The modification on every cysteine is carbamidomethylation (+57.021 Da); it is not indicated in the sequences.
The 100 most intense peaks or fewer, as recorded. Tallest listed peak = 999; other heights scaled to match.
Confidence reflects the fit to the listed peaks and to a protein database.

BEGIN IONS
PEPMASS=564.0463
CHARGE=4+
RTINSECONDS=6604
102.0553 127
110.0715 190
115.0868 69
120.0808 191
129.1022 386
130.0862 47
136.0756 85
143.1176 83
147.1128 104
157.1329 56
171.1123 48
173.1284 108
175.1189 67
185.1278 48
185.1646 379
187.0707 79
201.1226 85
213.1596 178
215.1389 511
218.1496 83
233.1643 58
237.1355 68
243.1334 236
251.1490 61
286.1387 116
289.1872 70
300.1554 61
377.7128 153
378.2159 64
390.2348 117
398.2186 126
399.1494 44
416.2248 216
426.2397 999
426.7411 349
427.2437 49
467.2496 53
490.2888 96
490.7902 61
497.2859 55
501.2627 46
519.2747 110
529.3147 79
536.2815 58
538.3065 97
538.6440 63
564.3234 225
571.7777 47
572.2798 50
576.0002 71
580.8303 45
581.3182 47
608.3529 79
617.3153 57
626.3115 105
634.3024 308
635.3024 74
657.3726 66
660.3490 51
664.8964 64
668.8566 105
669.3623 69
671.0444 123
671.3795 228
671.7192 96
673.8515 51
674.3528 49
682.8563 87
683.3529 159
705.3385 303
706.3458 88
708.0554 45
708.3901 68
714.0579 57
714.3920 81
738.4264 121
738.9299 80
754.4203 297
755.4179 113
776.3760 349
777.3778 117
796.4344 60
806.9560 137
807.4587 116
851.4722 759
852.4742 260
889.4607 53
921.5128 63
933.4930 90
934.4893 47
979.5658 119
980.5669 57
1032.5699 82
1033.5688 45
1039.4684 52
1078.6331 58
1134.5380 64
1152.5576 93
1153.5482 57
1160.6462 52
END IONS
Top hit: VLEELHKAEDSLLAADETAAK, 0.99
PTMs: none; Elemental formula: C97H161N25O36; Calculated mass: 2252.1536 Da; Cleavages seen: 11 of 20; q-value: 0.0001; Protein match: Tropomyosin 1, alpha (Tpm1, F8WID5); Position in protein: 60-80; Protein's organism: Mus musculus; Neutral mass: 2252.156 Da
Fragment matches: 102.0553 (imm E), 110.0715 (imm H), 129.1022 (y1-H2O), 130.0862 (y1-NH3), 147.1128 (y1), 185.1646 (a2), 201.1226 (y2-NH3), 213.1596 (b2), 218.1496 (y2), 289.1872 (y3), 390.2348 (y4), 501.2627 (y5-H2O), 519.2747 (y5), 536.2815 (y11-H2O++), 617.3153 (b11-H2O++), 626.3115 (b11++), 634.3024 (y6), 635.3024 (y6 M+1), 673.8515 (b12-H2O++), 674.3528 (b12-H2O++ M+1), 682.8563 (b12++), 705.3385 (y7), 706.3458 (y7 M+1), 776.3760 (y8), 777.3778 (y8 M+1), 889.4607 (y9)
Further peaks fit a co-eluting peptide: IEGLDIHFIHVKPPQLPSGR, 4+, precursor 564.07. Ions: 175.1189 (y1), 243.1334 (b2), 300.1554 (b3), 416.2248 (y4), 754.4203 (y7), 851.4722 (y8), 979.5658 (y9), 1078.6331 (y10)

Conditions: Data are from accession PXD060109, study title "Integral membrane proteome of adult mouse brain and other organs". Sample species: Mus musculus. Experimental condition: genotype: wild type; material: bladder; extract: integral membrane fraction (carbonate-extracted); time: adult. Enzyme used for proteolysis: trypsin.